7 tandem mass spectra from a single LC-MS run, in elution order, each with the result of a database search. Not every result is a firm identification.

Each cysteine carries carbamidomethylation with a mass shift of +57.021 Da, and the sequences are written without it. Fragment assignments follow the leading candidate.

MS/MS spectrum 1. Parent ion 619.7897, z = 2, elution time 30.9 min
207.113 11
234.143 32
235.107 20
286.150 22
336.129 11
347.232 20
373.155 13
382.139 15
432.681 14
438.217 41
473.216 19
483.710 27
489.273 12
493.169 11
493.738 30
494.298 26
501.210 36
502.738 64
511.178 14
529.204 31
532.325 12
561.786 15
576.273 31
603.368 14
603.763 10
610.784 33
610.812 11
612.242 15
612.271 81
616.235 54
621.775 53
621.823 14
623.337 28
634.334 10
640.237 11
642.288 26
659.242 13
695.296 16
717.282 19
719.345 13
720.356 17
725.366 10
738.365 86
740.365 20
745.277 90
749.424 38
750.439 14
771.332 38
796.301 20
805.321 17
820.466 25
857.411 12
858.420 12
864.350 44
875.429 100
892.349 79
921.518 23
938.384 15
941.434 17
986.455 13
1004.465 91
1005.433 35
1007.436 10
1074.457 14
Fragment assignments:
ion	m/z
y2	234.143
y3	347.232
y4	494.298
y5	623.337
y6	738.365
y7	875.429
y7++	438.217
y8	1004.465
y8++	502.738
y9++	576.273
b2	235.107
b4	501.210
b5	616.235
b6	745.277
b7	892.349
b8	1005.433
y6-H2O	720.356
y7-H2O	857.411
y8-H2O	986.455
y8-H2O++	493.738
b9-H2O	1074.457
a2	207.113
a4	473.216
a6	717.282
a7	864.350
precursor-H2O++	610.784
EHDE internal	511.178
FEHD internal	529.204
y7-H2O isotope	858.420
Proposed sequence: SFEHDEFLSK
Reliability: very strong, 99%
Could also be: none

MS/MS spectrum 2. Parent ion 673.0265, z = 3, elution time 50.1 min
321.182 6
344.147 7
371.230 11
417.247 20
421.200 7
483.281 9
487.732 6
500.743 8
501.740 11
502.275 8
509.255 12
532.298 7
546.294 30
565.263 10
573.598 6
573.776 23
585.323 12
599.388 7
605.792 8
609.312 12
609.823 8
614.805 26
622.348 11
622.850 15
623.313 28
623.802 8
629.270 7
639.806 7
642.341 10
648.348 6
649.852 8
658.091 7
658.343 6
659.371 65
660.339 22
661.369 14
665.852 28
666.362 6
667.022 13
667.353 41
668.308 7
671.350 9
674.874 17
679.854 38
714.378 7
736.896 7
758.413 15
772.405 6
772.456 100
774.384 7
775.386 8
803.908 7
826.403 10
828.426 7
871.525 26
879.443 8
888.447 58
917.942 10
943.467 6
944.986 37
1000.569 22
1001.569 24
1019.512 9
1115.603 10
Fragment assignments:
ion	m/z
y3	417.247
y4	546.294
y5	659.371
y6	772.456
y7	871.525
y8	1000.569
y9	1115.603
y10++	622.348
y13++	758.413
y15++	888.447
y16++	944.986
b3	371.230
b4	502.275
b6	660.339
b7	774.384
b9++	509.255
b10++	573.776
b11++	623.313
b12++	679.854
y5-NH3	642.341
y5-H2O++	321.182
y12-NH3++	714.378
y15-H2O++	879.443
b9-NH3++	500.743
b10-NH3++	565.263
b11-NH3++	614.805
b12-NH3++	671.350
precursor-H2O+++	667.022
precursor-NH3+++	667.353
DEV internal	344.147
y10++ isotope	622.850
y8 isotope	1001.569
Proposed sequence: KLEMASNKDEVLLEEIR
Reliability: very strong, 99%
Could also be: none

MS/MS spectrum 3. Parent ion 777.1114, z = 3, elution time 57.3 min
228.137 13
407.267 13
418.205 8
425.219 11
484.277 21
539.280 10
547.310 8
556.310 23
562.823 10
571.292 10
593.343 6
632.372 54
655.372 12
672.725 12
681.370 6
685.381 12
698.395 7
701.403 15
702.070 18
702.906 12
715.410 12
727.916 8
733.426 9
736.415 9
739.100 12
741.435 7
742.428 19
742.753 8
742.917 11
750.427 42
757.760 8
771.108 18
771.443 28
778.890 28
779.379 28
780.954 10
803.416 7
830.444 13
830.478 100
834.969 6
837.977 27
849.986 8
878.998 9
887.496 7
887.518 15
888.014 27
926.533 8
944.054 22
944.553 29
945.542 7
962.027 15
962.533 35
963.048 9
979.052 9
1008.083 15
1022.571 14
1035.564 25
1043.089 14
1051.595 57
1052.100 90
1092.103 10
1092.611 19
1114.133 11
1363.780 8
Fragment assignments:
ion	m/z
y3	407.267
y5	632.372
y6	733.426
y7	830.478
y8++	484.277
y13++	702.906
y14++	780.954
y15++	837.977
y16++	887.518
y17++	944.054
y18++	1008.083
y19++	1051.595
y19+++	701.403
y20+++	739.100
b2	228.137
b5	556.310
b6	655.372
b9	1022.571
b10++	547.310
b14++	750.427
b18++	962.027
b19++	1035.564
b20++	1092.103
y6-H2O	715.410
y16-NH3++	878.998
y19-NH3++	1043.089
b4-H2O	425.219
b5-NH3	539.280
b14-H2O++	741.435
precursor-H2O+++	771.108
precursor-NH3+++	771.443
PTPQF internal	571.292
y16++ isotope	888.014
y17++ isotope	944.553
y19++ isotope	1052.100
b20++ isotope	1092.611
Proposed sequence: NLSQLVNRPALGVHPTPQFIK
Reliability: very strong, 99%
Could also be: none

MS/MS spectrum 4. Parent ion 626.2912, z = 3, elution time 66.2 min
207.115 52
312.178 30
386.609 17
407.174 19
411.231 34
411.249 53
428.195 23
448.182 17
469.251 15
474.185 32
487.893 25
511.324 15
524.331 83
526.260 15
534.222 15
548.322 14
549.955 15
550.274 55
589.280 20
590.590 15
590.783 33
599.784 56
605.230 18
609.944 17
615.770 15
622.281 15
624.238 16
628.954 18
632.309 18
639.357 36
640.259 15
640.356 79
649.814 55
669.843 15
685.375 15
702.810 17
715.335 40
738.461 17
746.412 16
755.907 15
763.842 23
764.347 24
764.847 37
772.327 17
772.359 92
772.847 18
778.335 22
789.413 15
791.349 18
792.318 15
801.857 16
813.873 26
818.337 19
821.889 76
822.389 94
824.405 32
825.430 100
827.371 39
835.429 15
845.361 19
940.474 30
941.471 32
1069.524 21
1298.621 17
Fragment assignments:
ion	m/z
y2	312.178
y3	411.249
y4	524.331
y5	639.357
y6	825.430
y7	940.474
y10	1298.621
y10++	649.814
y11++	715.335
y12++	772.359
y13++	821.889
y8-NH3++	526.260
y9-NH3++	590.783
y12-NH3++	763.842
b7-H2O	791.349
b7-NH3	792.318
a2	207.115
TEQD internal	474.185
y12-NH3++ isotope	764.347
y12-NH3++ 2nd isotope	764.847
y13++ isotope	822.389
y7 isotope	941.471
Proposed sequence: SFVNMTEQDWDLVHR
Reliability: very strong, 99%
Could also be: none

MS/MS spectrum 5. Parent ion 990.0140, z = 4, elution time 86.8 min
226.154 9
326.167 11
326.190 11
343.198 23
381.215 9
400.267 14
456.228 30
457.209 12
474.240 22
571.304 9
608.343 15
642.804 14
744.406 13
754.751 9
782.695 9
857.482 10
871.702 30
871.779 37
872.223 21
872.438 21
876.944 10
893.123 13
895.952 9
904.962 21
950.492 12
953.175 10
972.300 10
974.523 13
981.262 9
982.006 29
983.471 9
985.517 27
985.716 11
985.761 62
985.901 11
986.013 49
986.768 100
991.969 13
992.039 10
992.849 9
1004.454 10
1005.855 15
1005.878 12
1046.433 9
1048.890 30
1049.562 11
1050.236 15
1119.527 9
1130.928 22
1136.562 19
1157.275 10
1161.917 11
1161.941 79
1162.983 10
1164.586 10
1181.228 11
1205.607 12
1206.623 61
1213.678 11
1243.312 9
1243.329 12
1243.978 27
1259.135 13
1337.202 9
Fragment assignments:
ion	m/z
y3	400.267
y7	744.406
y8	857.482
y11	1213.678
y23++	1337.202
y30+++	1161.941
y31+++	1205.607
y32+++	1243.312
b3	343.198
b4	474.240
b3-NH3	326.167
b4-H2O	456.228
b4-NH3	457.209
precursor-H2O++++	985.517
precursor-NH3++++	985.761
precursor-NH3++++ isotope	986.013
Proposed sequence: QTLMPMIQNVKPIQMQELQTEFDKLDLTGADKPR
Reliability: weak, 60%
Could also be: anything else [weak, 40%]

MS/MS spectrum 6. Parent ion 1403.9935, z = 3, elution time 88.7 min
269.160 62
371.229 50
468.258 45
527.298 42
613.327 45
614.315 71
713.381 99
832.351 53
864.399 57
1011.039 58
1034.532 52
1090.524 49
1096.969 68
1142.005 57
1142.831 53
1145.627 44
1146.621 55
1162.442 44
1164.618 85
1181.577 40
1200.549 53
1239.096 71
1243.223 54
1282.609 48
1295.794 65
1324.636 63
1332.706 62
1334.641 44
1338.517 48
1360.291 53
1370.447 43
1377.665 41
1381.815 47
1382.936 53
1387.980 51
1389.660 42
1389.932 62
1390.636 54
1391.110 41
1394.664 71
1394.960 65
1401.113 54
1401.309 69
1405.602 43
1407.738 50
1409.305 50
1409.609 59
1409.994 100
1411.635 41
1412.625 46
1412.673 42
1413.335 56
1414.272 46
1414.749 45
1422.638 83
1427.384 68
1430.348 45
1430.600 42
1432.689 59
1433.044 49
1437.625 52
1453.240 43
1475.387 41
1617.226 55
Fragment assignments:
ion	m/z
y27++	1617.226
b6	614.315
b7	713.381
b23-H2O++	1324.636
Proposed sequence: VADISQVYTQEAEMRPLGCCMILFGMDEEKGPMLYK
Reliability: weak, 60%
Could also be: anything else [weak, 40%]

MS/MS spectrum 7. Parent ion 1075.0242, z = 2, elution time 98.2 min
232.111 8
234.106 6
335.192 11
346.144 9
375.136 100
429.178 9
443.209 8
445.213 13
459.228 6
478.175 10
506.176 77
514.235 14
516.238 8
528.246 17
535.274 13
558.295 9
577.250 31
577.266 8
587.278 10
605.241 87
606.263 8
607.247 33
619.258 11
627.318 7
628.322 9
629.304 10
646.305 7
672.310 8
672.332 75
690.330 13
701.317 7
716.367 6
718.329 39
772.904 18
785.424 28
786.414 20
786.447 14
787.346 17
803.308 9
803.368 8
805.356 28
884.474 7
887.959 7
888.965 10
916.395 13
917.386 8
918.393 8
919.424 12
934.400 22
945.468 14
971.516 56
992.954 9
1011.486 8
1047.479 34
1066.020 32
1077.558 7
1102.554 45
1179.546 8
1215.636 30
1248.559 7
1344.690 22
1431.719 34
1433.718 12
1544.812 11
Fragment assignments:
ion	m/z
y3	335.192
y5	535.274
y6	672.332
y7	785.424
y8	884.474
y10	1102.554
y11	1215.636
y12	1344.690
y13	1431.719
y13++	716.367
y14	1544.812
y14++	772.904
y16++	887.959
y17++	945.468
b3	375.136
b4	506.176
b5	605.241
b6	718.329
b7	805.356
b8	934.400
b9	1047.479
b7-H2O	787.346
b8-H2O	916.395
b18-H2O++	992.954
a2	232.111
a5	577.250
a6	690.330
precursor-H2O++	1066.020
VDM internal	346.144
VDMV internal	445.213
DMVL internal	459.228
Proposed sequence: CVDMVLSELM[Oxidation]AVIHEATSK
Reliability: very strong, 99%
Could also be: none

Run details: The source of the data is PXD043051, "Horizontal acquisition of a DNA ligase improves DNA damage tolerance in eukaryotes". This one is from Adineta vaga. Proteolytic enzyme: trypsin. Acquired on timsTOF Pro.